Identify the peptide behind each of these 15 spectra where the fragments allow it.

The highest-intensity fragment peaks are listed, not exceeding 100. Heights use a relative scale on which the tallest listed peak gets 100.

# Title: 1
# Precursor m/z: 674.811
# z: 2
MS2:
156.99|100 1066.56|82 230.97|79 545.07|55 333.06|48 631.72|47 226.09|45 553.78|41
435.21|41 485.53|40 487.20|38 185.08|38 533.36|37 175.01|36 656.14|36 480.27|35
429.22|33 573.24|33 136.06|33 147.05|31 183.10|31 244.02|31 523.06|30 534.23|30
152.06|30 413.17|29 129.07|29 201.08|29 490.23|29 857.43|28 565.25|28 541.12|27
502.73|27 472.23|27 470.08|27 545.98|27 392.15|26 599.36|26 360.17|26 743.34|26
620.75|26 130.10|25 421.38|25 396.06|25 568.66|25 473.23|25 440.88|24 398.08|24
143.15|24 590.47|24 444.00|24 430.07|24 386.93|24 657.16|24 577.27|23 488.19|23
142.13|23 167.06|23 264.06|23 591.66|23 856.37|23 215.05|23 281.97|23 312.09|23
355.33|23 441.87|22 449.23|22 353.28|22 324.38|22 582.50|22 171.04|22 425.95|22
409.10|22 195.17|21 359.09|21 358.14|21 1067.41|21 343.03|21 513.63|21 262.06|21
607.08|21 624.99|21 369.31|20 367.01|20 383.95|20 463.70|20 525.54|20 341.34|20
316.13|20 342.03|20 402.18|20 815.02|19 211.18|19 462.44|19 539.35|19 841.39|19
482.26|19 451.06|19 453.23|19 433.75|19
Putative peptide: SPPLLES(+79.97)PDASR
Estimated confidence: very high
Fragment annotation: {"a2": 156.99, "b2-H2O": 167.06, "y1": 175.01, "b2": 185.08, "y2": 262.06, "b3-H2O": 264.06, "b3": 281.97, "y3": 333.06, "b5-H2O": 490.23, "y5": 545.07, "y5 isotope": 545.98, "y11++": 631.72, "y7-H3PO4": 743.34, "y7": 841.39, "y8-H3PO4": 856.37, "y10-H3PO4": 1066.56}

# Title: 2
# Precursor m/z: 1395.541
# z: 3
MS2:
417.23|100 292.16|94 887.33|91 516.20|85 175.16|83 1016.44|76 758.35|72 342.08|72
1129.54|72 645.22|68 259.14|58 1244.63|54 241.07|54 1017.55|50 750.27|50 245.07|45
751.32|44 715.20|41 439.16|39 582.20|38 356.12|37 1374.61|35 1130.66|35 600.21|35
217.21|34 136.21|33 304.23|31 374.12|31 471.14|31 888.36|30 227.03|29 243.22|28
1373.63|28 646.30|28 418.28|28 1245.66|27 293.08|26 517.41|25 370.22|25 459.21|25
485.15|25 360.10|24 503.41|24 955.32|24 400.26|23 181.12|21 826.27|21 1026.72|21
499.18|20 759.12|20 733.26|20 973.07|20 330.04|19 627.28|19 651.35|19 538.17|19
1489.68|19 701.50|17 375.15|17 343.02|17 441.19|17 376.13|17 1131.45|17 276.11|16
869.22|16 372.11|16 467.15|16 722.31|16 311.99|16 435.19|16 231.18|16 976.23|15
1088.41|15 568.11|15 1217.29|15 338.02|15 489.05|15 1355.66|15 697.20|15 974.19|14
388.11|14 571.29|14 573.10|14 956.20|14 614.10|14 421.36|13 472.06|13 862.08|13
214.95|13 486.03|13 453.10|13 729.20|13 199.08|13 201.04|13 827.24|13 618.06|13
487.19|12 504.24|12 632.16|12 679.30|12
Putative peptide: YQFVT(+79.97)EPEDEEDEEDEEEEEDDEDLEELEVLER with an M+1 precursor
Estimated confidence: very high
Fragment annotation: {"immonium Y": 136.21, "y1": 175.16, "b2": 292.16, "y2": 304.23, "y3": 417.23, "y3 isotope": 418.28, "b3": 439.16, "y4-NH3": 499.18, "y4": 516.20, "b4": 538.17, "y5-H2O": 627.28, "y5": 645.22, "y5 isotope": 646.30, "b6-H3PO4": 750.27, "y6": 758.35, "y7": 887.33, "y7 isotope": 888.36, "b8-H3PO4": 976.23, "y8": 1016.44, "y8 isotope": 1017.55, "b17-H2O++": 1088.41, "y9": 1129.54, "y9 isotope": 1130.66, "y10": 1244.63, "y10 isotope": 1245.66, "y11-H2O": 1355.66, "y11": 1373.63}

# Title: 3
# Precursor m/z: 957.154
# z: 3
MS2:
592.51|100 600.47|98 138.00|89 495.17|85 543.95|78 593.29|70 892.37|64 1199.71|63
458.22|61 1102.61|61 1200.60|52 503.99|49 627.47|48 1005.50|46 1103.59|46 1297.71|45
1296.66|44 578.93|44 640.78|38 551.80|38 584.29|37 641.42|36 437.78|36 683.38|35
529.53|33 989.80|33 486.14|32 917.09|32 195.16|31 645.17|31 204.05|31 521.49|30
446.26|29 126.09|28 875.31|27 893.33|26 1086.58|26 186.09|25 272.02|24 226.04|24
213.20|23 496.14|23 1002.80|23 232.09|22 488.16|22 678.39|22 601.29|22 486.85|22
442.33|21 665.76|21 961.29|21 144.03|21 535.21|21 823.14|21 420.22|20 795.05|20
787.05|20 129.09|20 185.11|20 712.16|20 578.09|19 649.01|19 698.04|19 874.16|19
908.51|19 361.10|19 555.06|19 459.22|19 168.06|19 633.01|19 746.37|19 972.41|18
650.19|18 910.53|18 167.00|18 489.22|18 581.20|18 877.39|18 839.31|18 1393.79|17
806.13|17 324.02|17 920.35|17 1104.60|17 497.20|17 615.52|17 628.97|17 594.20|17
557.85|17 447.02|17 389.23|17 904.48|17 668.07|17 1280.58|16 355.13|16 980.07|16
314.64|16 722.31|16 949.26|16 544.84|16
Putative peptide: VISHDRDS(+79.97)PPPPPPPPPPPQPQPTLK with an M+1 precursor
Estimated confidence: moderate
Runners-up: VIS(+79.97)HDRDSPPPPPPPPPPPQPQPTLK with an M+1 precursor (very low)
The fragments leave the site open.
Fragment annotation, taking the likeliest candidate: {"a2": 185.11, "b2": 213.20, "y3": 361.10, "y4": 458.22, "y4 isotope": 459.22, "b9-H3PO4++": 495.17, "y10++": 551.80, "b11-H3PO4++ or b10++": 592.51, "y11++": 600.47, "b12-H3PO4++": 640.78, "b11++": 641.42, "y6": 683.38, "y14++": 746.37, "b14++": 787.05, "b8-H3PO4": 892.37, "b8-H3PO4 isotope": 893.33, "y8": 908.51, "y9": 1005.50, "y10": 1102.61, "y10 isotope": 1103.59, "y11": 1199.71, "y11 isotope": 1200.60, "b12-H3PO4": 1280.58, "y12": 1296.66, "y12 isotope": 1297.71, "y13": 1393.79}

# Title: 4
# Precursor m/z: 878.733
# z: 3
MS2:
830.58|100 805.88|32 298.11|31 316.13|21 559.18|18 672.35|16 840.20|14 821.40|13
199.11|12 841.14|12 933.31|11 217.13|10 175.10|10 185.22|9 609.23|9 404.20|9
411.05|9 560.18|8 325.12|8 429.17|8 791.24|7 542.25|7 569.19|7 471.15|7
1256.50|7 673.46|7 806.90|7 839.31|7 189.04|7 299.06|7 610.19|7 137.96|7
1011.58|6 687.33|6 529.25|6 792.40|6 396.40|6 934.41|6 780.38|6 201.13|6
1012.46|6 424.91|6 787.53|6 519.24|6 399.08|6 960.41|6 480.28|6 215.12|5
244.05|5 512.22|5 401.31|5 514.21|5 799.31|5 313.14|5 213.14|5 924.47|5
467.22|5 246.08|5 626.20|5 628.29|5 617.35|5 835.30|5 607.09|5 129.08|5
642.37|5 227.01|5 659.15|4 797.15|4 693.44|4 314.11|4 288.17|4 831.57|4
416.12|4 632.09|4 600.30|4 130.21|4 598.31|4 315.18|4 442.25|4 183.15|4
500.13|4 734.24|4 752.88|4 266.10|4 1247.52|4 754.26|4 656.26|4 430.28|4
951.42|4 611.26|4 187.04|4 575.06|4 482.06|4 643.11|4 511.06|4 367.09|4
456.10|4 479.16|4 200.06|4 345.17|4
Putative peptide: DTVIIVSEPSEDEES(+79.97)HDLPSVTR
Estimated confidence: low
Runners-up: DTVIIVSEPS(+79.97)EDEESHDLPSVTR (very low)
The fragments leave the site open.
Fragment annotation, taking the likeliest candidate: {"y1": 175.10, "a2": 189.04, "b2-H2O": 199.11, "b2": 217.13, "b3-H2O": 298.11, "b3": 316.13, "b4": 429.17, "y5": 559.18, "y5 isotope": 560.18, "y6": 672.35, "y6 isotope": 673.46, "b17-H3PO4++": 933.31}

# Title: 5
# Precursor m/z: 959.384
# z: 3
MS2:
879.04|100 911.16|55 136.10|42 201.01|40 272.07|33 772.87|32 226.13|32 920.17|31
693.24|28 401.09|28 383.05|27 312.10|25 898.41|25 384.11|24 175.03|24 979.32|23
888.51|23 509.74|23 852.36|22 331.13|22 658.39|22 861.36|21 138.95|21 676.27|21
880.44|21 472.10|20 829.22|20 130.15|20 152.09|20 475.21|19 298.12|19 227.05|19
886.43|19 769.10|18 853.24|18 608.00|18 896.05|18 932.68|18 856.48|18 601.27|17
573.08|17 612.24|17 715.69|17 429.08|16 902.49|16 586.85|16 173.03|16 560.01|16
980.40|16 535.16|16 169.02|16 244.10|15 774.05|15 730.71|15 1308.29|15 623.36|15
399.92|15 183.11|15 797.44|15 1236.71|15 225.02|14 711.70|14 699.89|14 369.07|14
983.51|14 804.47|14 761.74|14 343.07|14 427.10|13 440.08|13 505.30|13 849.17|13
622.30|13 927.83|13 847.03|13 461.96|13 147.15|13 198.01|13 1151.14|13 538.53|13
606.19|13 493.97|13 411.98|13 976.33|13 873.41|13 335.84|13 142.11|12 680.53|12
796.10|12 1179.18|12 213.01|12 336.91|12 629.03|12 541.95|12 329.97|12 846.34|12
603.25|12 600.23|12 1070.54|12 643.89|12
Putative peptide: EAAEAEPAEPS(+79.97)S(+79.97)PAAEAEGASASSTSSPK
Estimated confidence: moderate
Fragment annotation: {"y1": 147.15, "a2": 173.03, "b2": 201.01, "y2-H2O": 226.13, "y2": 244.10, "b3": 272.07, "y3": 331.13, "b4-H2O": 383.05, "b4": 401.09, "b5": 472.10, "b6": 601.27, "y6": 606.19, "y7-NH3": 676.27, "y7": 693.24, "b9": 898.41, "y11": 979.32, "y11 isotope": 980.40}

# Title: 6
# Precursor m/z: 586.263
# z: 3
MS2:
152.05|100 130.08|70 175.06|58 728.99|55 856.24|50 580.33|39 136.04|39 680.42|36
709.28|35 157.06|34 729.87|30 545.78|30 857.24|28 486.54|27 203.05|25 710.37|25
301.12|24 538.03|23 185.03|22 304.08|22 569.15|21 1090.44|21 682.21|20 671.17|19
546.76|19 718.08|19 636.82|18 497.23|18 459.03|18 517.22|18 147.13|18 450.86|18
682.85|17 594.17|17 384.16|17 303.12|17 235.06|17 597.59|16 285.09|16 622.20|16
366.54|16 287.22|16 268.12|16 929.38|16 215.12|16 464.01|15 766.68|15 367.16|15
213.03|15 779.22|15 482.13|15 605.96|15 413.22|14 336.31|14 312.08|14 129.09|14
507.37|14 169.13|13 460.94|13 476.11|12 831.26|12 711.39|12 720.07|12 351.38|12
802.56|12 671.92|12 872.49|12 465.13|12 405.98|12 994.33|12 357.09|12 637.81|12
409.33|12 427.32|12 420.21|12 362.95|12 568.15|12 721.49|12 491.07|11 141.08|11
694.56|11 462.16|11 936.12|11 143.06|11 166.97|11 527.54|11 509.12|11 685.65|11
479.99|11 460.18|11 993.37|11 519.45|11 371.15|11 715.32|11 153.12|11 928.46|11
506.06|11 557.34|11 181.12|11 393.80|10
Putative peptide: TTPSLS(+79.97)PHFSSATMGR
Estimated confidence: very high
Fragment annotation: {"y1-H2O": 157.06, "y1": 175.06, "b2-H2O": 185.03, "b2": 203.05, "y2-NH3": 215.12, "y9++": 497.23, "y5-H2O": 517.22, "y10++": 545.78, "b10++": 568.15, "y6": 622.20, "y13-H3PO4++": 680.42, "y7": 709.28, "y14-H3PO4++ or y13++": 728.99, "y8": 856.24, "y8 isotope": 857.24, "y9": 993.37, "y10": 1090.44}

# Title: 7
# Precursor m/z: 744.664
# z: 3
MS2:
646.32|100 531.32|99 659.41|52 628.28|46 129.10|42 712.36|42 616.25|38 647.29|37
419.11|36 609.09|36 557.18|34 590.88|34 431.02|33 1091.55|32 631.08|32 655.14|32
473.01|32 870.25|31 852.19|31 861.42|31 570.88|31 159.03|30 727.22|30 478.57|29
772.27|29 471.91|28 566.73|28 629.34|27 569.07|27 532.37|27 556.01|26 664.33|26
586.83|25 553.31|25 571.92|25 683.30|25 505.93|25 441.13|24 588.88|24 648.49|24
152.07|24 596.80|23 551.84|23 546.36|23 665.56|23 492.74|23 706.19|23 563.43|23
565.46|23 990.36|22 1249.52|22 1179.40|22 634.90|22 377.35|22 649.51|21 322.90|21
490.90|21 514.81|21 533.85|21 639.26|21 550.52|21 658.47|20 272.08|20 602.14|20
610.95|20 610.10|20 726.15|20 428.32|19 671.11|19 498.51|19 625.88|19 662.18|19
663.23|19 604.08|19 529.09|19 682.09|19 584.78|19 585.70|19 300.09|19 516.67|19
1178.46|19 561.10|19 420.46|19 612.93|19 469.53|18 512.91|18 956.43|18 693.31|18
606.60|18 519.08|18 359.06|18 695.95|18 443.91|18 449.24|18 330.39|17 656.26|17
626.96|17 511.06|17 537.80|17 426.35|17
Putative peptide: RDSS(+79.97)ESQLASTESDKPTTGR
Estimated confidence: moderate
Runners-up: RDS(+79.97)SESQLASTESDKPTTGR (very low)
The fragments leave the site open.
Fragment annotation, taking the likeliest candidate: {"a1": 129.10, "b2": 272.08, "y6++": 330.39, "y5": 531.32, "y5 isotope": 532.37, "y10++": 546.36, "b5-H3PO4": 557.18, "b11-H2O++": 612.93, "b5": 655.14, "b5 isotope": 656.26, "y6": 659.41, "y13++": 682.09, "p-H3PO4+++": 712.36, "b7-H3PO4": 772.27, "y8": 861.42, "b7": 870.25, "b9-H3PO4": 956.43, "y9": 990.36, "y10": 1091.55, "y12": 1249.52}

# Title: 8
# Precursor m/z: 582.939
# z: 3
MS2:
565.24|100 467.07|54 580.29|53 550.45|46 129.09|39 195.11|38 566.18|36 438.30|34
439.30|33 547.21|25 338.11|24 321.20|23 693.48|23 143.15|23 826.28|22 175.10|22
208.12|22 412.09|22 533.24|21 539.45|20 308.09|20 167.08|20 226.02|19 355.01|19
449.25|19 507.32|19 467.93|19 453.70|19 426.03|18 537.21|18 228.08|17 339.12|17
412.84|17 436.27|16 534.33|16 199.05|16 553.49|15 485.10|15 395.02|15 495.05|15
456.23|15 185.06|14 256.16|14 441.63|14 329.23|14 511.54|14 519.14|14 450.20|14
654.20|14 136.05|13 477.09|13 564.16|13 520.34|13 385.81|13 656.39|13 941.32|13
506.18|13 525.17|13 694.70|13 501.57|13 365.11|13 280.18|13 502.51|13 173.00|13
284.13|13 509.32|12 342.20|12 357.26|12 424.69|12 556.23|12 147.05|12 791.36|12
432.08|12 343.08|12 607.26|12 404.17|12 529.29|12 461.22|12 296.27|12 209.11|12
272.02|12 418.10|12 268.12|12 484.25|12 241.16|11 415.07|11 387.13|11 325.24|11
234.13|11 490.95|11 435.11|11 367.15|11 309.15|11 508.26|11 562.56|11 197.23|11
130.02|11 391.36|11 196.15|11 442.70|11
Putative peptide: RVSIS(+79.97)EGDDKIEYR
Estimated confidence: very high
Fragment annotation: {"a1": 129.09, "immonium Y": 136.05, "y1": 175.10, "b2": 256.16, "y2": 338.11, "b4-H2O or b12-H3PO4+++": 438.30, "b4": 456.23, "y3": 467.07, "y3 isotope": 467.93, "p-H3PO4+++": 550.45, "y4": 580.29}

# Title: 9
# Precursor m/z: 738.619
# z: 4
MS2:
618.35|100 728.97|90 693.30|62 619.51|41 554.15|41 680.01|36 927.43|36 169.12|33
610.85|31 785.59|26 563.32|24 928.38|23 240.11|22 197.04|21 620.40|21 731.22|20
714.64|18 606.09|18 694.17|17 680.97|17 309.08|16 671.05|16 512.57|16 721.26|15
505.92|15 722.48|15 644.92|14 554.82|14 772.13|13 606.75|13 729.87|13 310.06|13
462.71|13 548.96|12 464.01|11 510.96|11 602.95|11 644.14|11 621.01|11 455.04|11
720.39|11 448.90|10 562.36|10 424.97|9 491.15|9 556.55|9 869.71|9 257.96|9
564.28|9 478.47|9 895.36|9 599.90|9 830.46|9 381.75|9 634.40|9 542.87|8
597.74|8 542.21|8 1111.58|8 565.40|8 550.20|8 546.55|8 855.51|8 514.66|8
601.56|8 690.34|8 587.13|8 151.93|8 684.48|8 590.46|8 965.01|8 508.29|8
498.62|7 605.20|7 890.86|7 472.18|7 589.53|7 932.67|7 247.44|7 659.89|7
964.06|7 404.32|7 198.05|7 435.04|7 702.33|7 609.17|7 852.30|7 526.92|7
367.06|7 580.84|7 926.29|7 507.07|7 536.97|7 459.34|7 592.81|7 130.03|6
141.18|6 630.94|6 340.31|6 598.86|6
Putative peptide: RRGS(+79.97)GSVDETLFALPAASEPVIPSSAEK
Estimated confidence: high
Runners-up: RRGSGS(+79.97)VDETLFALPAASEPVIPSSAEK (very low)
The fragments leave the site open.
Fragment annotation, taking the likeliest candidate: {"y1-NH3": 130.03, "y2-H2O": 257.96, "b9++": 512.57, "b4": 536.97, "b10++": 563.32, "y6": 618.35, "y6 isotope": 619.51, "b12-H3PO4++": 644.14, "b13-H3PO4++": 680.01, "b12++": 693.30, "b13++": 728.97, "y7": 731.22, "b14++": 785.59, "y8": 830.46, "b8": 895.36, "b9-H3PO4": 926.29, "y9": 927.43, "y9 isotope": 928.38, "b19-H3PO4++": 964.06}

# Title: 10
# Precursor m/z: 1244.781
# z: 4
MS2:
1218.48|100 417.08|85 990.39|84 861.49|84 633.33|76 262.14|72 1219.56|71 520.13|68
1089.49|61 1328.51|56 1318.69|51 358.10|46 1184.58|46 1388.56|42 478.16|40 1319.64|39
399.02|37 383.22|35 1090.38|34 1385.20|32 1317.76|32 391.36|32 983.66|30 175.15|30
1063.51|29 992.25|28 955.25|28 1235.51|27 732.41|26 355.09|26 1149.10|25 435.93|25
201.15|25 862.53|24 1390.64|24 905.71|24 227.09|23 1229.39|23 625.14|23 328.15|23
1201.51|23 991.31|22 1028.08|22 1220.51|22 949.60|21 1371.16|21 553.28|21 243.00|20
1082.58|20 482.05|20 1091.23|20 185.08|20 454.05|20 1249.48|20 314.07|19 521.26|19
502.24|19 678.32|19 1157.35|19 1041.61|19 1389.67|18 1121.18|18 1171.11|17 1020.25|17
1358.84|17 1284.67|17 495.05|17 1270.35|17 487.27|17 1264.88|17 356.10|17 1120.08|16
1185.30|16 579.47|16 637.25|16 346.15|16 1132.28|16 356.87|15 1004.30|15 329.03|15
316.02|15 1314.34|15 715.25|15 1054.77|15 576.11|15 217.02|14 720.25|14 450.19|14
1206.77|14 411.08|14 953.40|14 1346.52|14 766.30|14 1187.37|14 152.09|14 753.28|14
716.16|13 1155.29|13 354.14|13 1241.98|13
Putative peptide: ESEALPEKEGDELGEGERPEDDTAAIELS(+79.97)S(+79.97)DEAVEVEEVIEESR
Estimated confidence: low
Runners-up: ESEALPEKEGDELGEGERPEDDT(+79.97)AAIELS(+79.97)SDEAVEVEEVIEESR (very low); ESEALPEKEGDELGEGERPEDDT(+79.97)AAIELSS(+79.97)DEAVEVEEVIEESR (very low)
The fragments leave the site open.
Fragment annotation, taking the likeliest candidate: {"y1": 175.15, "b2": 217.02, "y2": 262.14, "b3-H2O": 328.15, "b3": 346.15, "y3": 391.36, "b4": 417.08, "y4-H2O or a5": 502.24, "y4": 520.13, "y4 isotope": 521.26, "y5": 633.33, "y6": 732.41, "y7": 861.49, "y7 isotope": 862.53, "y8": 990.39, "y8 isotope": 991.31, "y9": 1089.49, "y9 isotope": 1090.38, "b21++": 1149.10, "b11": 1185.30, "y10-NH3": 1201.51, "b22++": 1206.77, "y10": 1218.48, "y10 isotope": 1219.56, "y11": 1317.76, "b25++": 1328.51, "y12": 1388.56, "y12 isotope": 1389.67}

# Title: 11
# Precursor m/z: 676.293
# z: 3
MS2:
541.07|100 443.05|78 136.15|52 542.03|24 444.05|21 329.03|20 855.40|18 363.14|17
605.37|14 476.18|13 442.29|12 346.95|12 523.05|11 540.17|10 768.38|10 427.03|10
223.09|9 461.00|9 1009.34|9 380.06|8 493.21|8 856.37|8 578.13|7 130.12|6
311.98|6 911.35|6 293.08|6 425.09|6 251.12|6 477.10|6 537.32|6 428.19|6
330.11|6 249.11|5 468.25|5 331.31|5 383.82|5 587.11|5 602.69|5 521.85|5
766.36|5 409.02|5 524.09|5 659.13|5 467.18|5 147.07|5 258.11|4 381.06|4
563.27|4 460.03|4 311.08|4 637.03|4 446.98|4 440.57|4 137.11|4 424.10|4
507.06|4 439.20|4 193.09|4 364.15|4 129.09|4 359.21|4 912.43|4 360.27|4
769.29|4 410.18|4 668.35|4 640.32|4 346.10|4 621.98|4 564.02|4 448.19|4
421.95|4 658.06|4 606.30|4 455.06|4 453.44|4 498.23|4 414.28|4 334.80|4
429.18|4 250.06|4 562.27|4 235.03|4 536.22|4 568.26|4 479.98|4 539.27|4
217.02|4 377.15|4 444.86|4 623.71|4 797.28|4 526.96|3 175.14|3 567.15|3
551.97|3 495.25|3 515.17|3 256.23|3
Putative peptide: TTRT(+79.97)PEEGGYSYEISEK
Estimated confidence: moderate
Runners-up: TT(+79.97)RTPEEGGYSYEISEK (very low); T(+79.97)TRTPEEGGYSYEISEK (very low)
The fragments leave the site open.
Fragment annotation, taking the likeliest candidate: {"y1-H2O": 129.09, "immonium Y": 136.15, "y1": 147.07, "y2-H2O": 258.11, "b3": 359.21, "y3": 363.14, "y3 isotope": 364.15, "b4-H3PO4": 442.29, "y4": 476.18, "y4 isotope": 477.10, "b5-H3PO4": 539.27, "b4": 540.17, "y5": 605.37, "y5 isotope": 606.30, "b6-H3PO4": 668.35, "b6": 766.36, "y6": 768.38, "y6 isotope": 769.29, "y7": 855.40, "y7 isotope": 856.37, "b9-H3PO4": 911.35, "b9-H3PO4 isotope": 912.43, "b9": 1009.34}

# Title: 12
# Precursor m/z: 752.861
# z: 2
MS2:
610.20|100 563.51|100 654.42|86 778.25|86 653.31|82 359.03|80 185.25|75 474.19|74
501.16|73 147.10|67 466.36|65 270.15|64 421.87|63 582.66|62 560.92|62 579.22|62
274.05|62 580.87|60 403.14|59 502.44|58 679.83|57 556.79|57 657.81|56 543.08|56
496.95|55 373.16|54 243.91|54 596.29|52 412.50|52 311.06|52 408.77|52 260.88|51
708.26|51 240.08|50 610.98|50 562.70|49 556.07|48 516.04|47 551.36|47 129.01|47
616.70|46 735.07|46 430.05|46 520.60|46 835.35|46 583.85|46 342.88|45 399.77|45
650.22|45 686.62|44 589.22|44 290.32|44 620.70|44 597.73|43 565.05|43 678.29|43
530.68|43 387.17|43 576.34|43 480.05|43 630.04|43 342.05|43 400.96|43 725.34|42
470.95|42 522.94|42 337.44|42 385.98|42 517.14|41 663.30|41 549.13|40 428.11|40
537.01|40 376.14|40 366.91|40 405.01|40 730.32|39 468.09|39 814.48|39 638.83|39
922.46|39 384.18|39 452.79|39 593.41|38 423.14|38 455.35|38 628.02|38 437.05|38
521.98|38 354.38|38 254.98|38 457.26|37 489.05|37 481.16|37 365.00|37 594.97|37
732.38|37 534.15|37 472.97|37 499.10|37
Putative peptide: VLGAGSSGPAPAT(+79.97)PSR
Estimated confidence: high
Runners-up: VLGAGSSGPAPATPS(+79.97)R (very low)
The fragments leave the site open.
Fragment annotation, taking the likeliest candidate: {"a2": 185.25, "b3": 270.15, "y6": 708.26, "y10-H3PO4": 922.46}

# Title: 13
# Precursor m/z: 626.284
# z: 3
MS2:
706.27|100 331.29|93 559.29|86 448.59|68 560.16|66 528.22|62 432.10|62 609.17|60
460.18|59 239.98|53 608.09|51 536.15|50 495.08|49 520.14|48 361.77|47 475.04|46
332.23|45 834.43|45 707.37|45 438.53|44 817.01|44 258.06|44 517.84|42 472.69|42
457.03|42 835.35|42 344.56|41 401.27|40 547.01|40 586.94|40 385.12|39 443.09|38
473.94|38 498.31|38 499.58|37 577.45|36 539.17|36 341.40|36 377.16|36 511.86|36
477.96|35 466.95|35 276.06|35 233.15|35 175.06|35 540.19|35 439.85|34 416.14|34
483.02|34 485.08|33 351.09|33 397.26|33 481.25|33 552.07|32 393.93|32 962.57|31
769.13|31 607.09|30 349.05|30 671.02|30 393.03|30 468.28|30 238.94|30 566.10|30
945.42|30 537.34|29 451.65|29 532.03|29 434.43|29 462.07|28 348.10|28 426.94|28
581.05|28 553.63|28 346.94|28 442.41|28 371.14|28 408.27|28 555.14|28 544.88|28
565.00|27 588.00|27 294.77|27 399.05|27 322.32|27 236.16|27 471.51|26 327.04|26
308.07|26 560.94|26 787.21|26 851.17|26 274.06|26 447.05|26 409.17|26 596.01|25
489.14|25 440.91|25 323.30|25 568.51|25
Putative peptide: RTS(+79.97)M(+15.99)GGTQQQFVEGVR
Estimated confidence: moderate
Runners-up: RT(+79.97)SM(+15.99)GGTQQQFVEGVR (very low); RTSM(+15.99)GGT(+79.97)QQQFVEGVR (very low)
The fragments leave the site open.
Fragment annotation, taking the likeliest candidate: {"y1": 175.06, "b2": 258.06, "y2": 274.06, "b6-H3PO4++": 294.77, "b3-H3PO4": 327.04, "y3": 331.29, "y4": 460.18, "b4-NH3": 555.14, "y5": 559.29, "y6": 706.27, "y6 isotope": 707.37, "b7": 787.21, "y7": 834.43, "b9-H3PO4 or y8-NH3": 945.42}

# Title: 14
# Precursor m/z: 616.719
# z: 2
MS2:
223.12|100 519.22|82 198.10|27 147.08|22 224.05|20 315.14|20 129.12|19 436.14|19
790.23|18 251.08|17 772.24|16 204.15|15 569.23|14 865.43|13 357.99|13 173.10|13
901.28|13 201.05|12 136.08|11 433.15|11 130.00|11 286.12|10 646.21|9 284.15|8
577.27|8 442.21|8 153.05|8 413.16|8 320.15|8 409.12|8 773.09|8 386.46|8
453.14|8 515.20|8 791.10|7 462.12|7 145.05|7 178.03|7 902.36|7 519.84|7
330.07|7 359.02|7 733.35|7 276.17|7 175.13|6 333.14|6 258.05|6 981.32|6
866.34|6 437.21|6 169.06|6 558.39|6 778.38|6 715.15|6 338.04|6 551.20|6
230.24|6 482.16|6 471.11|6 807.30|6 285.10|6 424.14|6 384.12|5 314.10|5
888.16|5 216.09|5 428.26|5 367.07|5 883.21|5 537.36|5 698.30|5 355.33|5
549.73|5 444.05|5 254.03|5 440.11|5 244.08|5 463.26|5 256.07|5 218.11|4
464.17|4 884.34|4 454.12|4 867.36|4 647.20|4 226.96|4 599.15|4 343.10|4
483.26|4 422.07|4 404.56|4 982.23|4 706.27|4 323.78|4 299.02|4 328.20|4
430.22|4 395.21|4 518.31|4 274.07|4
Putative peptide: GSAEGSS(+79.97)DEEGK
Estimated confidence: low
Runners-up: GSAEGS(+79.97)SDEEGK (low)
The fragments leave the site open.
Fragment annotation, taking the likeliest candidate: {"y1-H2O": 129.12, "b2": 145.05, "y1": 147.08, "b3-H2O": 198.10, "y2": 204.15, "b3": 216.09, "y3-H2O": 315.14, "y3": 333.14, "b5-H2O": 384.12, "y4": 462.12, "b6-H2O": 471.11, "y5": 577.27, "y6-H3PO4": 646.21, "y6-H3PO4 isotope": 647.20, "y7-H3PO4": 733.35, "y8-H3PO4": 790.23, "y8-H3PO4 isotope": 791.10}

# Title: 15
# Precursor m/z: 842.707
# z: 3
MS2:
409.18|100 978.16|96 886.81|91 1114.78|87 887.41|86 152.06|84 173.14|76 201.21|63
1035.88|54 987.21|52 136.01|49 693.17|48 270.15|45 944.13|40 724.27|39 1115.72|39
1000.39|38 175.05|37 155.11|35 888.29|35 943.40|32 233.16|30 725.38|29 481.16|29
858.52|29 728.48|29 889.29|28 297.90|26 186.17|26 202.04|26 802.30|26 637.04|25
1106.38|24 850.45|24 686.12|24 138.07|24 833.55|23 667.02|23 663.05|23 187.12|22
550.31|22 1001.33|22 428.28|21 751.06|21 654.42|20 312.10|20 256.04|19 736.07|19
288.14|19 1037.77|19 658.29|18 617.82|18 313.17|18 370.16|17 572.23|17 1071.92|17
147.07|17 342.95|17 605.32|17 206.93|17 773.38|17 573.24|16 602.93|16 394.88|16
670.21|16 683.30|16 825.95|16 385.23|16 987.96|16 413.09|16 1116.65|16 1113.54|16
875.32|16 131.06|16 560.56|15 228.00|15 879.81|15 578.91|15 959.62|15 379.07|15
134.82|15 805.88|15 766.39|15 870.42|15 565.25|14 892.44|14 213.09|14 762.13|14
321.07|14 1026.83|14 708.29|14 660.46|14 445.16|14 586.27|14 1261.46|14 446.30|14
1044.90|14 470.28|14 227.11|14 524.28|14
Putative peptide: AESADS(+79.97)LGSEDRDLLYSIDAYR
Estimated confidence: high
Runners-up: AES(+79.97)ADSLGSEDRDLLYSIDAYR (very low)
The fragments leave the site open.
Fragment annotation, taking the likeliest candidate: {"immonium Y": 136.01, "a2": 173.14, "y1": 175.05, "b3": 288.14, "y2-NH3 or b6++": 321.07, "y3": 409.18, "y4": 524.28, "b13-H3PO4++": 658.29, "y11++": 693.17, "y6": 724.27, "y14++": 858.52, "y15++": 886.81, "y7": 887.41, "y7 isotope": 888.29, "y16++": 943.40, "y17-H3PO4++": 978.16, "y8": 1000.39, "y8 isotope": 1001.33, "y17++": 1026.83, "y9": 1113.54}

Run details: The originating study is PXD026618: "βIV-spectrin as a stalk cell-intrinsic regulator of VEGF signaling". This one is from Mus musculus. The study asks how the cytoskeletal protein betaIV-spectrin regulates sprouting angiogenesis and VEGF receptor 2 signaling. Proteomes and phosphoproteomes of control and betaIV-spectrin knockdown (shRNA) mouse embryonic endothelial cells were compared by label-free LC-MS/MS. These spectra were measured on Orbitrap Fusion Lumos. Fragments were measured at unit resolution, so match them within 0.5 m/z.